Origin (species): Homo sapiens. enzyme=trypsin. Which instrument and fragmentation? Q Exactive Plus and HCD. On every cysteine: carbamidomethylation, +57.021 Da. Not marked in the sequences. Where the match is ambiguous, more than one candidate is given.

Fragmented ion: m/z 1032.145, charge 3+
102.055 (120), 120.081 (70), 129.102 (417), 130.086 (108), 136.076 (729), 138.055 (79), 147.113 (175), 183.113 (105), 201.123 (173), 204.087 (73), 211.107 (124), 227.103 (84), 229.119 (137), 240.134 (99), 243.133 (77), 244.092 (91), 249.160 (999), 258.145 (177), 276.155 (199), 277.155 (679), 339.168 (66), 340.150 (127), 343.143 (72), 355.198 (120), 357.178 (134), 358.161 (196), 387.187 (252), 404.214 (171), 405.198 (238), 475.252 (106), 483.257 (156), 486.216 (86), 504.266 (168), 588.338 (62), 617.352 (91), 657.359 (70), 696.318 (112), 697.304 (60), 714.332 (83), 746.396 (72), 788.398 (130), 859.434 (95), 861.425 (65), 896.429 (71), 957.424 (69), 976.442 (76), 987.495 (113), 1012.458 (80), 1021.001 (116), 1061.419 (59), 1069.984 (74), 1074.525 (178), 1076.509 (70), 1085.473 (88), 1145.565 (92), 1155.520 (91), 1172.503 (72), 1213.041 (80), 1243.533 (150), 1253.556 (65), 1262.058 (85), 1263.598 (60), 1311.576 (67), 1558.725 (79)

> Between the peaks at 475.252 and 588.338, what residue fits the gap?
The interval measures 113.086 and matches leucine or isoleucine (L/I), residue mass 113.084.

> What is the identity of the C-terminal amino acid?
K (lysine).

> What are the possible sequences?
EVELNELEPEKQPMNAASGAAMS(ph)LAGAEK (0.99)

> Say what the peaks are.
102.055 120 a1
120.081 70 unassigned
129.102 417 y1-H2O
130.086 108 y1-NH3
136.076 729 unassigned
138.055 79 unassigned
147.113 175 y1
183.113 105 unassigned
201.123 173 a2
204.087 73 unassigned
211.107 124 b2-H2O
227.103 84 int EP
229.119 137 b2
240.134 99 unassigned
243.133 77 int EL
244.092 91 int NE
249.160 999 unassigned
258.145 177 y2-H2O
276.155 199 y2
277.155 679 unassigned
339.168 66 int ELN-H2O
340.150 127 b3-H2O
343.143 72 int PMN
355.198 120 int PEK
357.178 134 int ELN
358.161 196 b3
387.187 252 y4-NH3
404.214 171 y4
405.198 238 unassigned
475.252 106 y5
483.257 156 int PEKQ
486.216 86 int ELNE
504.266 168 unassigned
588.338 62 y6
617.352 91 unassigned
657.359 70 y7-H3PO4
696.318 112 b6-H2O
697.304 60 b6-NH3
714.332 83 b6
746.396 72 unassigned
788.398 130 y8-H3PO4
859.434 95 y9-H3PO4
861.425 65 unassigned
896.429 71 unassigned
957.424 69 unassigned
976.442 76 unassigned
987.495 113 y11-H3PO4
1012.458 80 y20-H2O^2
1021.001 116 y21-H3PO4^2
1061.419 59 unassigned
1069.984 74 y21^2
1074.525 178 y12-H3PO4
1076.509 70 unassigned
1085.473 88 y11
1145.565 92 y13-H3PO4
1155.520 91 unassigned
1172.503 72 y12
1213.041 80 unassigned
1243.533 150 y13
1253.556 65 unassigned
1262.058 85 unassigned
1263.598 60 y25-H3PO4^2
1311.576 67 unassigned
1558.725 79 y17-H3PO4

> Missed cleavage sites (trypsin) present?
The sequence shows 1: after K11.